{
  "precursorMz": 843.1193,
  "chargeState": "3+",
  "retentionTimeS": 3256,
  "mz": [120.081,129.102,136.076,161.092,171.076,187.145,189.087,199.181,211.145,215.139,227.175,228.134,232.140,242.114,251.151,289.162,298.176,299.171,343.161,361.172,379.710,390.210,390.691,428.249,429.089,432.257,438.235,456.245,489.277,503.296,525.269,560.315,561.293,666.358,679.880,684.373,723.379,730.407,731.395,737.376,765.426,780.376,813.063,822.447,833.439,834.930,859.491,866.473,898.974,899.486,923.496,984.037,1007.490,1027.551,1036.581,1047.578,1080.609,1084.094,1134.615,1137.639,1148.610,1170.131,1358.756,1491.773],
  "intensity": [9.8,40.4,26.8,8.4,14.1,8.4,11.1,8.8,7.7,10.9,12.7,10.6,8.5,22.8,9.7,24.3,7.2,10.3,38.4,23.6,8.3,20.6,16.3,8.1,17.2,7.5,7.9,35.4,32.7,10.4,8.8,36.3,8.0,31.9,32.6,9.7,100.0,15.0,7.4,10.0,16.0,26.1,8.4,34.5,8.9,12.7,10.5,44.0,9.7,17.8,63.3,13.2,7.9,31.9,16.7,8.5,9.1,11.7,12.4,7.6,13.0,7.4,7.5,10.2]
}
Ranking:
1) STATISGLKPGVDYTITVYAVTGRG 99%
Mods: none
Chemical formula: C112H183N29O37
Intensity explained: 61%
Bonds covered: 17 of 24
From protein: Fibronectin (FN1, P02751)
Taxon: Homo sapiens
Neutral mass: 2526.336 Da
Labelled peaks: 232.140 = y(2), 289.162 = y(3), 390.210 = y(4), 489.277 = y(5), 560.315 = y(6), 723.379 = y(7), 822.447 = y(8), 923.496 = y(9), 1036.581 = y(10), 1137.639 = y(11), 834.930 = y(16)^2, 898.974 = y(17)^2, 984.037 = y(19)^2, 1027.551 = y(20)^2, 1084.094 = y(21)^2, 1134.615 = y(22)^2, 1170.131 = y(23)^2, 189.087 = b(2), 361.172 = b(4), 561.293 = b(6), 731.395 = b(8), 859.491 = b(9), 1491.773 = b(15), 1148.610 = b(23)^2, 171.076 = b(2)-H2O, 242.114 = b(3)-H2O, 343.161 = b(4)-H2O, 456.245 = b(5)-H2O, 737.376 = b(15)-H2O^2, 161.092 = a(2), 187.145 = TI-CO internal, 215.139 = TI internal, 136.076 = immonium Y

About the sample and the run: Organism of origin: Homo sapiens. Sample conditions: clinical group: histologically normal; time: fetal; material: placenta; extract: SDS-PAGE gel protein fractionation; method: gel fractionation, LTQ Orbitrap Velos; fraction: 02. Fragmentation by HCD.